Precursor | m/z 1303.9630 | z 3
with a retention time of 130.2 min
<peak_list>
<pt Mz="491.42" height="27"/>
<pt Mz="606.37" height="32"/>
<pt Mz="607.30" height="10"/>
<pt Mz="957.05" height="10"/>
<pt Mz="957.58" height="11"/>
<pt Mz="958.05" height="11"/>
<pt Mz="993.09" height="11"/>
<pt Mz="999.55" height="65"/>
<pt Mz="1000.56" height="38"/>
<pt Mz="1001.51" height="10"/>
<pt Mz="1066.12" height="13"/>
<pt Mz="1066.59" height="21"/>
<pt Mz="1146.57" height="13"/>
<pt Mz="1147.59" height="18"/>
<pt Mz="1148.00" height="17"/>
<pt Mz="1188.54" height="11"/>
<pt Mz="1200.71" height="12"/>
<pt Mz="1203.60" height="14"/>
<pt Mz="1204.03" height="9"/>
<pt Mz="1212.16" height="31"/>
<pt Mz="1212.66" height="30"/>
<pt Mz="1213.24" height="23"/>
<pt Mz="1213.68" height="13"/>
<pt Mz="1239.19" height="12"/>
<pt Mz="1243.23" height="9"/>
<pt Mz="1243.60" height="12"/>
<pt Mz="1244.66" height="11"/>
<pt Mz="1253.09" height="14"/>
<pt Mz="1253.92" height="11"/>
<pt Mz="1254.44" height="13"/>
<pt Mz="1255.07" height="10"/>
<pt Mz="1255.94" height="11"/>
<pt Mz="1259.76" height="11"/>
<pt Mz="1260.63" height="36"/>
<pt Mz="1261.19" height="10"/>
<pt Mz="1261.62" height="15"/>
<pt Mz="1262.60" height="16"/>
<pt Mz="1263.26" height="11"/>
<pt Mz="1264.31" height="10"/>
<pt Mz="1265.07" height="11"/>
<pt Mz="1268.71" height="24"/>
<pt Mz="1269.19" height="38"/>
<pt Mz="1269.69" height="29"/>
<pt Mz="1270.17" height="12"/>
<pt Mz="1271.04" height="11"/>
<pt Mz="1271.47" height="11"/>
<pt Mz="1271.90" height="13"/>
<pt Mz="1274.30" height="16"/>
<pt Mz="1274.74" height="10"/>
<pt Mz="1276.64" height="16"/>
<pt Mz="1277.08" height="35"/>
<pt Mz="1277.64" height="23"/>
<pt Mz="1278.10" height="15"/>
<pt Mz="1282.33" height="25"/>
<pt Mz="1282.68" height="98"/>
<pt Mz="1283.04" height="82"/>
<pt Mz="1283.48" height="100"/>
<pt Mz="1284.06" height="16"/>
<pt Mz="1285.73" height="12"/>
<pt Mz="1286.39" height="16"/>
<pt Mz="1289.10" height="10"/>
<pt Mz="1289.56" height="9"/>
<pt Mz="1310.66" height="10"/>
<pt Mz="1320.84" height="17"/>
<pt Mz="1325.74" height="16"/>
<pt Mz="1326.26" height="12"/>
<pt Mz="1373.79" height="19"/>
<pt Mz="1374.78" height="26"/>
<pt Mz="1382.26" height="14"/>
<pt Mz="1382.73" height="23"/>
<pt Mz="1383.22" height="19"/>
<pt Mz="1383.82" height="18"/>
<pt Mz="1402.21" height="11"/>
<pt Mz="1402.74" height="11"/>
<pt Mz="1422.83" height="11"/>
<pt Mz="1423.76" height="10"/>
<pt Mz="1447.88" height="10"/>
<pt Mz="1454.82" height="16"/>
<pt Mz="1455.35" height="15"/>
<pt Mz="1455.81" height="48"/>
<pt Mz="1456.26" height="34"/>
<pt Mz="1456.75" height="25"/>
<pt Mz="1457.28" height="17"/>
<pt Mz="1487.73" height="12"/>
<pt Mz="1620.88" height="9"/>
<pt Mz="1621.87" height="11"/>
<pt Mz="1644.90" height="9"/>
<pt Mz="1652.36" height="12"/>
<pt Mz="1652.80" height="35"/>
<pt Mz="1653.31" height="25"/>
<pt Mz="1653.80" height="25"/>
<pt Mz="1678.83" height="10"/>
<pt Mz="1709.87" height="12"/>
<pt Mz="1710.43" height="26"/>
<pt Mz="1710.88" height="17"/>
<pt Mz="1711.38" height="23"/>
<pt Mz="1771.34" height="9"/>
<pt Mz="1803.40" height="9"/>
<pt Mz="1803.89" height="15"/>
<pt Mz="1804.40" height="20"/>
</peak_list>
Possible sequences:
1) (+304.21)-ADN(+0.98)NFNK(+304.21)EQQN(+0.98)AFYEILNM(+15.99)PNLNEEQR 0.15
2) (+304.21)-ADN(+0.98)NFNK(+304.21)EQ(+0.98)QNAFYEILNM(+15.99)PNLNEEQR 0.10
3) (+304.21)-ADN(+0.98)NFNK(+304.21)EQQ(+0.98)NAFYEILNM(+15.99)PNLNEEQR 0.10
4) (+304.21)-ADN(+0.98)NFN(+0.98)K(+304.21)EQQNAFYEILNM(+15.99)PNLNEEQR 0.10
5) anything else 0.55
The doubt is over which residue is modified.
Neutral mass: 3908.867 Da
Interpreted peaks (first sequence):
b_2 491.42
b_3 606.37
b_3 iso1 607.30
b_11++ 957.58
b_12++ 993.09
y_8 999.55
y_8 iso1 1000.56
b_13++ 1066.59
y_9 1146.57
b_15++ 1212.66
y_10-NH3 1243.60
y_10-NH3 iso1 1244.66
y_10 1260.63
b_16++ 1269.19
b_17++ 1325.74
y_11 1373.79
b_18++ 1382.73
b_19++ 1456.26
y_24++ 1652.80
y_25++ 1710.43
b_25++ 1804.40

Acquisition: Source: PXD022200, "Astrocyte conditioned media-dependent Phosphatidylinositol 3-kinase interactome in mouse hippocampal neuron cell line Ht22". Species sampled: Mus musculus. Light formalin crosslinking, p85 PI3K immunoprecipitation, urea denaturation, TCEP/4-vinylpyridine, trypsin digest, iTRAQ 8plex, pooled; C18 pH 2 cleanup plus high-pH RP fractions; 260-min nano-LC C18, Orbitrap Fusion SPS-MS3 reporter quantification. Sample conditions: strain: Ht22; material: cells; extract: PI3K p85 immunoprecipitate; mixed channels: astrocyte conditioned media x3, cell-free media x3, blocking-peptide negative control. Protease used: trypsin. Mass spectrometer Orbitrap Fusion, fragmentation CID. Fragment m/z values are accurate only to about 0.5.